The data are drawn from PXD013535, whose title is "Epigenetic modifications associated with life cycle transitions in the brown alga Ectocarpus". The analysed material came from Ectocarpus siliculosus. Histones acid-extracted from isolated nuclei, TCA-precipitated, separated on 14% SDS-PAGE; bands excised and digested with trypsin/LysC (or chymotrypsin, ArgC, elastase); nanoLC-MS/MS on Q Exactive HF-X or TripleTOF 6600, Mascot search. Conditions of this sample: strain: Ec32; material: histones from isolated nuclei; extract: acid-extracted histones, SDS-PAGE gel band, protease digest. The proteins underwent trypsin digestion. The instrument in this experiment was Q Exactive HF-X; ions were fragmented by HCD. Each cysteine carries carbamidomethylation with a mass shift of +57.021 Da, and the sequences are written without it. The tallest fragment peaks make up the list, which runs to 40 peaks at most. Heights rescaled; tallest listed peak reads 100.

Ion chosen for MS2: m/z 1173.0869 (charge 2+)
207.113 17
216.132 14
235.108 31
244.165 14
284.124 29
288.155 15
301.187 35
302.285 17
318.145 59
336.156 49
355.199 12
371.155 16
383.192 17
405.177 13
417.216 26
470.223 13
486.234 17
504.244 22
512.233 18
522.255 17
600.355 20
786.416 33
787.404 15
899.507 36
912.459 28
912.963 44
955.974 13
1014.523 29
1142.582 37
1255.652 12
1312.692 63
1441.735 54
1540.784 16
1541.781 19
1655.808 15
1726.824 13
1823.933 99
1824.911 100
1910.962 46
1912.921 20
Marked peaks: 244.165 (y2 +PK), 301.187 (y3 +G), 600.355 (y5 +WL), 786.416 (y7 +GE), 899.507 (y8 +L), 1014.523 (y9 +D), 1142.582 (y10 +Q), 1255.652 (y11 +L), 1312.692 (y12 +G), 1441.735 (y13 +E), 1540.784 (y14 +V), 1655.808 (y15 +D), 1823.933 (y17 +PA), 912.459 (y17++), 1910.962 (y18 +S), 955.974 (y18++), 235.108 (b2 +SF), 336.156 (b3 +T), 522.255 (b5 +VS), 318.145 (b3-H2O), 417.216 (b4-H2O), 504.244 (b5-H2O), 207.113 (a2), 284.124 (PAD internal), 288.155 (TVS internal), 355.199 (VSPA internal), 371.155 (SPAD internal), 383.192 (PADV internal), 486.234 (LGEW internal), 512.233 (PADVE internal), 912.963 (y17++ iso1), 1541.781 (y14 iso1)
Proposed sequence: SFTVSPADVEGLQDLGEWLGPK
Confidence: 0.99
Molecular formula: C106H161N25O35
Calculated mass: 2344.1587 Da
Precursor mass error: +0.2 ppm
Matched intensity: 82%
Bonds covered: 16 of 21
Source protein: Fe2OG dioxygenase domain-containing protein (Esi_0148_0058, D8LFE8)
Species: Ectocarpus siliculosus
Order taken from the database: S1-F2, P6-A7, G16-E17, W18-L19, P21-K22